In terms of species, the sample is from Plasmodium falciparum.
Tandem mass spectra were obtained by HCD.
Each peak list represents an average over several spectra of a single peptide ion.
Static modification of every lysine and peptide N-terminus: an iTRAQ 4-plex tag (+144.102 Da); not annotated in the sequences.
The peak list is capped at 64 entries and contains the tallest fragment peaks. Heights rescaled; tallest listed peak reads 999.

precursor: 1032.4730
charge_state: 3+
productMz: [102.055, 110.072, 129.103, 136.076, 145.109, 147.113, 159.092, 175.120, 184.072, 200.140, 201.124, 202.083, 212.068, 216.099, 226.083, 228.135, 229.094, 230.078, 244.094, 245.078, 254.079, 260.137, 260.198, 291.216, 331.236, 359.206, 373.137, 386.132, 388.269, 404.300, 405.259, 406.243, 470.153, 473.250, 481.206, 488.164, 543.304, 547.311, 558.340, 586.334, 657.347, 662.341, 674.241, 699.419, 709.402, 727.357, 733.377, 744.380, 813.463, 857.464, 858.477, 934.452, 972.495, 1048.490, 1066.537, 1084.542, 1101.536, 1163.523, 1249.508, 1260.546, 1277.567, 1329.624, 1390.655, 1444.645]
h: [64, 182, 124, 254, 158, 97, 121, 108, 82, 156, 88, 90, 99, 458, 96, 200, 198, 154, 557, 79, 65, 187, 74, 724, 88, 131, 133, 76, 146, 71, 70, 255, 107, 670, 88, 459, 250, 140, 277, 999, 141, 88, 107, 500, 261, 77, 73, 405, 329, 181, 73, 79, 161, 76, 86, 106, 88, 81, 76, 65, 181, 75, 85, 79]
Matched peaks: y1 = 291.216, y2 = 406.243, y3 = 543.304, y4 = 657.347, y5 = 744.380, y6 = 857.464, y7 = 972.495, y8 = 1101.536, y10 = 1329.624, y11 = 1444.645, b1 = 260.137, b2 = 359.206, b3 = 473.250, b4 = 586.334, b5 = 699.419, b6 = 813.463, y5-NH3 = 727.357, b9-H3PO4 = 1084.542, a4 = 558.340, internal-NS-H2O = 184.072, internal-NL-CO = 200.140, internal-IS = 201.124, internal-NS = 202.083, internal-NE-CO = 216.099, internal-NE-H2O = 226.083, internal-NL = 228.135, internal-NN = 229.094, internal-DN = 230.078, internal-NE = 244.094, internal-ED = 245.078, imm. E = 102.055, imm. H = 110.072, intact tag = 145.109, y6 M+1 = 858.477
Best candidate: DVNLINSS(ph)DINLEDNNEDISNHDK
Match confidence: uncertain
Competing matches: DVNLINS(ph)SDINLEDNNEDISNHDK, uncertain
Localization is not certain.